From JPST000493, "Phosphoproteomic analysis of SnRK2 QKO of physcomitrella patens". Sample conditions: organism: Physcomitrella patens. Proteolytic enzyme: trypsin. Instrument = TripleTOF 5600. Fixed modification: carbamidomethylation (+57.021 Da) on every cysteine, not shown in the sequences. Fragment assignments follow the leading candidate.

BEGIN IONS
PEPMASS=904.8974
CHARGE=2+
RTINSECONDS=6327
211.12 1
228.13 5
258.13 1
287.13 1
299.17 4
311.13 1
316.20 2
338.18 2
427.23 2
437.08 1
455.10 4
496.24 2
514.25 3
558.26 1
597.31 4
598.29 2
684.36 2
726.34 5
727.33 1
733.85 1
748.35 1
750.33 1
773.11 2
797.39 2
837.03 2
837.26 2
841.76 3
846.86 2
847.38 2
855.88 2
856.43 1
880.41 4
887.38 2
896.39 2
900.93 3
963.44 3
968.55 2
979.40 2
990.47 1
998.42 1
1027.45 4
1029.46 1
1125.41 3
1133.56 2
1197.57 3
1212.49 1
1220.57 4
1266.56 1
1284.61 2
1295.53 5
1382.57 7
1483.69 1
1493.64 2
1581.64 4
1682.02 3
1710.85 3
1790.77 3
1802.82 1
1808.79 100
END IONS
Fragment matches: y2 at 338.18, y4 at 496.24, y5 at 597.31, y6 at 726.34, y7 at 797.39, y9 at 1125.41, y11 at 1295.53, y12 at 1382.57, y14 at 1581.64, b2 at 228.13, b3 at 299.17, b4 at 427.23, b5 at 514.25, b7 at 684.36, b11 at 1212.49, y8-H3PO4 at 880.41, y9-H3PO4 at 1027.45, y11-H3PO4 at 1197.57, y12-H3PO4 at 1284.61, y14-H3PO4 at 1483.69, y15-NH3(2+) at 846.86, precursor-NH3(2+) at 896.39
Candidate peptides:
- VQAQSGIM[Oxidation]T[Phospho]AETGTYR [very high, 99%]
Molecular formula: C71H118N21O30PS
Theoretical neutral mass: 1807.7812 Da
Precursor mass error: -0.5 ppm
Bonds covered: 10 of 15
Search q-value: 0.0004
Precursor neutral mass: 1807.780 Da